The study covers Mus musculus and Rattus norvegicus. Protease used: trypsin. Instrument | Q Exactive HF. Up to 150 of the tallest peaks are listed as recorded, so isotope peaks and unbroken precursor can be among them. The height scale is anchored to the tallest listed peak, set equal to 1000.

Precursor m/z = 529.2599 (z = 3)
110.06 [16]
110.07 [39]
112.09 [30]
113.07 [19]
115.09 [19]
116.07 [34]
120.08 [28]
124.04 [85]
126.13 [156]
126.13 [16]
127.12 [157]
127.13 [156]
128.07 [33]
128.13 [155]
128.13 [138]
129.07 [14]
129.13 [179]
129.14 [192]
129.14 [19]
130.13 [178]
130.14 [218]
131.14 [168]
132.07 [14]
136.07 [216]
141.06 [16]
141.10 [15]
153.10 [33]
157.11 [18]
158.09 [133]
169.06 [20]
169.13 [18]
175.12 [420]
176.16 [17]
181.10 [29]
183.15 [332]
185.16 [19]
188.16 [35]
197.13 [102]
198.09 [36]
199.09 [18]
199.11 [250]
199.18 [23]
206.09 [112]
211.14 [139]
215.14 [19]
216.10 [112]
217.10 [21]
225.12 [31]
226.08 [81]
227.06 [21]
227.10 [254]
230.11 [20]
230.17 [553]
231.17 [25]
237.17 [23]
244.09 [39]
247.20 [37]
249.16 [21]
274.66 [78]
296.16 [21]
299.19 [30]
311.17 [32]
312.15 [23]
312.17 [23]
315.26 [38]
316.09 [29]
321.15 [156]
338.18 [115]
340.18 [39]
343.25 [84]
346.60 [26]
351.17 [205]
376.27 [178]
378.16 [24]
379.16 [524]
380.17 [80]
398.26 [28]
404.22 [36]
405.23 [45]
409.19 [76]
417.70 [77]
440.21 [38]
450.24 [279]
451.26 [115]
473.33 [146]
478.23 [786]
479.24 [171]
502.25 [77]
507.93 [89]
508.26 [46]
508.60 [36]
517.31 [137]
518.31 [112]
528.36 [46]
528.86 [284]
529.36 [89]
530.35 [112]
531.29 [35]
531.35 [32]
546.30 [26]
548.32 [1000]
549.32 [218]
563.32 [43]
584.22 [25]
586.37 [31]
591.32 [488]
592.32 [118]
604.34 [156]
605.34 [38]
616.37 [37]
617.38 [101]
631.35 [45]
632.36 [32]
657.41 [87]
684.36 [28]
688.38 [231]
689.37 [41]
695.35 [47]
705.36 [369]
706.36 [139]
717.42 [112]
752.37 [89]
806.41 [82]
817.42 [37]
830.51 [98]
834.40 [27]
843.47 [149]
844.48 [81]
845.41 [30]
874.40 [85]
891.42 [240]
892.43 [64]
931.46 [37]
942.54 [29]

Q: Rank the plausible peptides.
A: (+229.16)-C(+45.99)VLNEGM(+15.99)PIYR
Posterior probability: 99%

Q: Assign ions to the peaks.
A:
548.32: y4
478.23: b2
230.17: cleaved tag
379.16: b1
591.32: b3
175.12: y1
705.36: b4
183.15: internal PI-CO
450.24: a2
891.42: b6
688.38: y6-CH4SO
130.14: reporter ion
549.32: y4 isotope
136.07: Imm-Y
351.17: a1
129.14: reporter ion
129.13: reporter ion
130.13: reporter ion
479.24: b2 isotope
131.14: reporter ion
127.12: reporter ion
321.15: y2-NH3
127.13: reporter ion
126.13: reporter ion
128.13: reporter ion
211.14: internal PI
706.36: b4 isotope
128.13: reporter ion
158.09: y1-NH3
592.32: b3 isotope
451.26: y3
338.18: y2
216.10: internal NE-CO
507.93: parent-CH4SO^3+
752.37: y6
874.40: b6-NH3
806.41: a5
226.08: internal NE-H2O
380.17: b1 isotope
274.66: y4^2+
695.35: y5
508.26: parent-CH4SO^3+ isotope
631.35: y5-CH4SO
563.32: a3
689.37: y6-CH4SO isotope
244.09: internal NE
931.46: y8-CH4SO
817.42: y7-CH4SO
508.60: parent-CH4SO^3+ 2nd isotope
531.29: y4-NH3
632.36: y5-CH4SO isotope
112.09: Imm-R-NH3
834.40: b5
231.17: cleaved tag isotope
217.10: internal NE-CO isotope
129.14: reporter ion
157.11: y1-H2O
126.13: reporter ion

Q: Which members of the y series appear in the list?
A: y1, y2, y3, y4, y5 and y6.

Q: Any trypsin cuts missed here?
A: The peptide contains none.

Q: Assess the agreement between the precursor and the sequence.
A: Calculation gives m/z 529.2628, hence an error of -5.5 ppm.

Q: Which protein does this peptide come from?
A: DnaJ homolog subfamily A member 1 (Dnaja1, P63037, Mus musculus), residues 302 to 312; the same sequence is also encoded elsewhere (other genes: 1).